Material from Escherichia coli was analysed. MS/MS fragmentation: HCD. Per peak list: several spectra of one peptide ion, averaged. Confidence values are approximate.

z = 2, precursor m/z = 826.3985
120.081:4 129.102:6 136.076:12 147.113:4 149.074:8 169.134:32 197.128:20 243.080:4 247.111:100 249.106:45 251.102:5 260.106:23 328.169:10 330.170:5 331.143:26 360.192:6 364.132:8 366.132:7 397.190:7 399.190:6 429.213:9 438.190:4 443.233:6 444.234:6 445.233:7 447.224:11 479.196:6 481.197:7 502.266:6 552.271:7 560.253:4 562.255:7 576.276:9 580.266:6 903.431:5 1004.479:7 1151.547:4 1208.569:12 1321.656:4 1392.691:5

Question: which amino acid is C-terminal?
Lysine, written K.

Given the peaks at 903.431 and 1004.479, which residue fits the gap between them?
Observed 101.048, residue mass 101.048, matched to threonine (T).

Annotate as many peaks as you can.
immonium F at 120.08, y1-H2O+ at 129.10, y1+ at 147.11, b2-NH3+ at 243.08, b2+ at 260.11, b3+ at 331.14, int. TAQQ at 429.21, y5+ at 576.28, y8+ at 903.43, y9+ at 1004.48, y10+ at 1151.55, y11+ at 1208.57, y12+ at 1321.66, y13+ at 1392.69

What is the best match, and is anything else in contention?
MQALGFTAQQGGWEK
Conf.: 0.99

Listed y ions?
y1, y5, y8, y9, y10, y11, y12 and y13.

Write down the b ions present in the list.
b2 and b3.

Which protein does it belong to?
PanD regulatory factor (panZ, P37613), residues 112 to 126.